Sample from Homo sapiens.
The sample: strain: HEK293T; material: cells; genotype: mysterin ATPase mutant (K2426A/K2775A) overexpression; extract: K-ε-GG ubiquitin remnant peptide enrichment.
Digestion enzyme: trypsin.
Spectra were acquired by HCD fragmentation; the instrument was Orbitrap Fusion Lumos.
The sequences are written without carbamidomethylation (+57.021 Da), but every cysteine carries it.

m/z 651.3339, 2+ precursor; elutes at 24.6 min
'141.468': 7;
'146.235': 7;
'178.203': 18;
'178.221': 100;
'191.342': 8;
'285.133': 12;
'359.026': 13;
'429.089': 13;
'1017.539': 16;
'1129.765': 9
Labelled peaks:
1017.54,y9+
285.13,b2+
Candidate: FHGTVK(+114.04)AENGK (0.55)